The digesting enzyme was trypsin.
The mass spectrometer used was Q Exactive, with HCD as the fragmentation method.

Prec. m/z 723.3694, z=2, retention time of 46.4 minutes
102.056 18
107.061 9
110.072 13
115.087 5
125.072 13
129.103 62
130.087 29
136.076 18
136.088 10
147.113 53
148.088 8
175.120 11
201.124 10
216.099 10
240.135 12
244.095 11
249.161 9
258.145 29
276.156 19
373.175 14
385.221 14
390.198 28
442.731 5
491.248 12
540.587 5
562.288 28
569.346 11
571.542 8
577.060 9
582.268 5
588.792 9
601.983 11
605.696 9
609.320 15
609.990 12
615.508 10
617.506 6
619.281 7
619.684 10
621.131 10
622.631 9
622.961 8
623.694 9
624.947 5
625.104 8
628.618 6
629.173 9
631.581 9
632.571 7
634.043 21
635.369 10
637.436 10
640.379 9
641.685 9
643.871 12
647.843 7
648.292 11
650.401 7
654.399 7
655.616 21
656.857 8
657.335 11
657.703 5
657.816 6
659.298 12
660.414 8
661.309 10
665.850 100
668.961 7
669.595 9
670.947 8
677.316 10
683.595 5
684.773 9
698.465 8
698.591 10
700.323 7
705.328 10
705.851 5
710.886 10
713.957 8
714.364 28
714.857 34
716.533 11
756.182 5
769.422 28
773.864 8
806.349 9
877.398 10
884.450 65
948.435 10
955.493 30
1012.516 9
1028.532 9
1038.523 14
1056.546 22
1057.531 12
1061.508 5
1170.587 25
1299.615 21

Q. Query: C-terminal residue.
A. Lysine, K.

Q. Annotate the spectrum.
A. 147.113 y(1) +K | 276.156 y(2) +E | 390.198 y(3) +N | 491.248 y(4) +T | 562.288 y(5) +A | 677.316 y(6) +D | 806.349 y(7) +E | 877.398 y(8) +A | 948.435 y(9) +A | 1061.508 y(10) +L | 609.320 y(11)^2+ +R | 665.850 y(12)^2+ +L | 385.221 b(3) +DLR | 569.346 b(5) +LA | 640.379 b(6) +A | 769.422 b(7) +E | 884.450 b(8) +D | 442.731 b(8)^2+ | 955.493 b(9) +A | 1056.546 b(10) +T | 1170.587 b(11) +N | 1299.615 b(12) +E | 129.103 y(1)-H2O | 130.087 y(1)-NH3 | 258.145 y(2)-H2O | 373.175 y(3)-NH3 | 659.298 y(6)-H2O | 656.857 y(12)-H2O^2+ | 657.335 y(12)-NH3^2+ | 1038.523 b(10)-H2O | 201.124 a(2) | 714.364 p-H2O^2+ | 714.857 p-NH3^2+ | 216.099 internal-TN | 244.095 internal-NE | 102.056 imm E

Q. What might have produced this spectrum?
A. DLRLAAEDATNEK
Probability: 99%

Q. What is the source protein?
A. Neurofilament light polypeptide (NEFL, P07196, Homo sapiens), residues 145 to 157 (shared; other genes: 1).